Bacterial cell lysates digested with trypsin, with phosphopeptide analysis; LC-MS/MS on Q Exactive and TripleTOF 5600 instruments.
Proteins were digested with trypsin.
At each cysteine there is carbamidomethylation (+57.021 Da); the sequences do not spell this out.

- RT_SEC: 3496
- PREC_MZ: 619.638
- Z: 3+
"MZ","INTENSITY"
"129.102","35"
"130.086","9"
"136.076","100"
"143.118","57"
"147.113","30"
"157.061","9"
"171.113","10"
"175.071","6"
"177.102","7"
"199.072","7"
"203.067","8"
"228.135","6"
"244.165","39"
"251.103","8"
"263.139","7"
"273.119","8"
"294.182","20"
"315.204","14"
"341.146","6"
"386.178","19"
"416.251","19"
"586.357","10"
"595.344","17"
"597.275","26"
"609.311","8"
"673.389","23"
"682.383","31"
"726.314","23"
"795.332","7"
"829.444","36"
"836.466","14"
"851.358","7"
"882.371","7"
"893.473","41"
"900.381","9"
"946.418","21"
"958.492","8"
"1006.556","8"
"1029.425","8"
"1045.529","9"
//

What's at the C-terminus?
The residue is lysine (K).

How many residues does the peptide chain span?
Peptide length = 18 residues.

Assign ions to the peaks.
- y1-H2O, 129.10
- y1-NH3, 130.09
- Imm-Y, 136.08
- LG-CO internal, 143.12
- y1, 147.11
- LG internal, 171.11
- a2, 175.07
- b2, 203.07
- QV internal, 228.14
- y2, 244.17
- YS internal, 251.10
- SGQ internal, 273.12
- y3, 315.20
- y4, 416.25
- y6, 586.36
- y7, 673.39
- b8, 851.36
- y9, 893.47
- y10, 1006.56

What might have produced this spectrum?
SDYSGQVNLGYSGITAPK
Conf.: 0.99

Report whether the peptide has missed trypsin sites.
No missed sites.

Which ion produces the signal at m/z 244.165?
The identity of the m/z 244.165 peak is y2: the last 2 residues (PK), charge 1+.

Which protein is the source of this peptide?
Ligand-gated channel (fecA_1, A0A377RNX1, Helicobacter pylori), residues 43 to 60 (other genes whose proteins hold it: 33).